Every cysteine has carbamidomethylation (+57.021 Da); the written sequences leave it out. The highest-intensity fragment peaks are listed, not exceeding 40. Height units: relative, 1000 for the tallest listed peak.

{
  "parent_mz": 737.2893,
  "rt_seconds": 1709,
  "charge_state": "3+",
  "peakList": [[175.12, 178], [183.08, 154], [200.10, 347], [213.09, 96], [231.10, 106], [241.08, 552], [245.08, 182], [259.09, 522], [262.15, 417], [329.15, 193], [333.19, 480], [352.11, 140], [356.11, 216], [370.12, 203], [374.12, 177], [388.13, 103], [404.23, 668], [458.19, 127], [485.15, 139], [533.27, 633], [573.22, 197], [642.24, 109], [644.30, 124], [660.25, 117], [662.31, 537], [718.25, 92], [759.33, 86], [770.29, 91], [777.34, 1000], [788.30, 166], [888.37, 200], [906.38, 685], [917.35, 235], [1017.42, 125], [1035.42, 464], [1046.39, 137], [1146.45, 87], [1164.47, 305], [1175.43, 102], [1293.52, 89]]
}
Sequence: AQEEDSQEEEEEDEEAASR
Reliability: confident, 99%
PTMs: none | Chemical formula: C84H128N24O46 | Theoretical neutral mass: 2208.8415 Da | Precursor error: +2.1 ppm | Matched intensity: 96% | Cleavages seen: 17 of 18 | Protein: Transmembrane protein 51 (TMEM51, Q9NW97)
Fragment annotation: {"y1": 175.12, "b2-NH3": 183.08, "b2": 200.10, "internal EE-CO": 231.10, "internal EE-H2O": 241.08, "internal ED": 245.08, "internal EE": 259.09, "y2": 262.15, "b3": 329.15, "y3": 333.19, "internal EED-H2O": 356.11, "internal EEE-H2O": 370.12, "internal EED": 374.12, "internal EEE": 388.13, "y4": 404.23, "b4": 458.19, "y5": 533.27, "b5": 573.22, "b6-H2O": 642.24, "y6-H2O": 644.30, "b6": 660.25, "y6": 662.31, "y7-H2O": 759.33, "b7-H2O": 770.29, "y7": 777.34, "b7": 788.30, "y8-H2O": 888.37, "y8": 906.38, "b8": 917.35, "y9-H2O": 1017.42, "y9": 1035.42, "b9": 1046.39, "y10-H2O": 1146.45, "y10": 1164.47, "b10": 1175.43, "y11": 1293.52}

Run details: The sample originates from Homo sapiens. Fragmentation: HCD.